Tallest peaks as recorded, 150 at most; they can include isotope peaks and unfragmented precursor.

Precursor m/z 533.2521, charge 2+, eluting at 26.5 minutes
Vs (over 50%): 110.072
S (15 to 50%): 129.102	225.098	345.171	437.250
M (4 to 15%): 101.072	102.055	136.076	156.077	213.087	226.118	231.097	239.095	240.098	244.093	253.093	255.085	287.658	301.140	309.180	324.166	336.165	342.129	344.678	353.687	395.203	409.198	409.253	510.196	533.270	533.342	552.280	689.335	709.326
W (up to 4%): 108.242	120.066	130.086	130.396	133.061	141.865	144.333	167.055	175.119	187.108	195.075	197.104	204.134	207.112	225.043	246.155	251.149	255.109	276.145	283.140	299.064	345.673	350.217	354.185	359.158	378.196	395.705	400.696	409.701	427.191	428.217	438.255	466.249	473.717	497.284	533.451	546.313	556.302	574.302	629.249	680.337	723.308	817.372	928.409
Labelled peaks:
mz,ion
120.066,y1
629.249,y5
225.098,b2
324.166,b3
437.250,b4
574.302,b5
287.658,b5^2+
689.335,b6
345.171,b6^2+
409.198,b7^2+
473.717,b8^2+
102.055,y1-H2O
231.097,y2-H2O
359.158,y3-H2O
556.302,b5-H2O
336.165,b6-H2O^2+
197.104,a2
409.253,a4
546.313,a5
187.108,int SV
244.093,int DQ
251.149,int LH
253.093,int HD
350.217,int VLH
510.196,int HDQE
101.072,imm(Q)
110.072,imm(H)
345.673,b6^2+ iso1
409.701,b7^2+ iso1
438.255,b4 iso1
Match: HSVLHDQET
Assignment confidence: confident, 99%
Modified residues: none
Share of listed intensity explained: 57%
Backbone bonds with an ion: 7 of 8
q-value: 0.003
Peptide ends: one end was not made by the enzyme

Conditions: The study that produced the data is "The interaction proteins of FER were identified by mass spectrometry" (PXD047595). Species of origin: Arabidopsis thaliana. Digest: trypsin. Recorded with HCD fragmentation (instrument: Q Exactive Plus).